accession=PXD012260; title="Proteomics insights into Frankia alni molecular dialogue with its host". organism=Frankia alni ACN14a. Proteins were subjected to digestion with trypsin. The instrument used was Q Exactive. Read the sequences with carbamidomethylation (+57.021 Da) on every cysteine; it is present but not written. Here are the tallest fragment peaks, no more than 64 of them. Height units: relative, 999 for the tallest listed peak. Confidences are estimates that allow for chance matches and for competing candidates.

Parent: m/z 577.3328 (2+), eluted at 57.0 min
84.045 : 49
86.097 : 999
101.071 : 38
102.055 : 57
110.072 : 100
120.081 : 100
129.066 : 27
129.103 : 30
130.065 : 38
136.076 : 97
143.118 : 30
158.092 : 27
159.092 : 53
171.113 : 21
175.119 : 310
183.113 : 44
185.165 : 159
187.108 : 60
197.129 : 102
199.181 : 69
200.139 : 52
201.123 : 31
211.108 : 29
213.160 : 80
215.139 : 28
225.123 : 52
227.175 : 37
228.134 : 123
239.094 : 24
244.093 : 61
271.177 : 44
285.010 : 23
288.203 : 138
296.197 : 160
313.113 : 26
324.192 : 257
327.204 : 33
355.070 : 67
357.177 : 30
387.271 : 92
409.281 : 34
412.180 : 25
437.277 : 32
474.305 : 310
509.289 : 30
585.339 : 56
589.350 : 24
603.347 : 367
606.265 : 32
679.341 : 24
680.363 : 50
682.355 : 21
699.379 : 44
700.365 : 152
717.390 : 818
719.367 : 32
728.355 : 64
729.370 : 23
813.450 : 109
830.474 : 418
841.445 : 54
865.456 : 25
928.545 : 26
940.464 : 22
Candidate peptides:
  (pyro)-QLVLNESVIR (prob. 0.99)
PTMs: cyclisation to pyroglutamate on the N-terminus
Monoisotopic mass: 1152.6503 Da
Error: +0.7 ppm
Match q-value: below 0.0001
Protein: Small ribosomal subunit protein bS6 (rpsF, Q0RAR4)
Position in protein: 71-80
Species: Frankia alni
Residues the ladder does not order: Q1-L2
Assigned peaks: 86.097 -> Imm-L/I | 717.390 -> y6 | 830.474 -> y7 | 603.347 -> y5 | 175.119 -> y1 | 474.305 -> y4 | 324.192 -> b3 | 296.197 -> a3 | 185.165 -> internal-LV-28 | 700.365 -> y6-17 | 288.203 -> y2 | 228.134 -> internal-LN | 813.450 -> y7-17 | 197.129 -> a2 | 387.271 -> y3 | 213.160 -> internal-LV | 244.093 -> internal-NE | 187.108 -> internal-SV | 102.055 -> Imm-E | 585.339 -> y5-18 | 225.123 -> b2 | 200.139 -> internal-LN-28 | 680.363 -> b6 | 84.045 -> a1 | 699.379 -> y6-18 | 271.177 -> y2-17 | 101.071 -> Imm-Q | 409.281 -> a4 | 327.204 -> internal-VLN | 437.277 -> b4 | 357.177 -> internal-LNE | 158.092 -> y1-17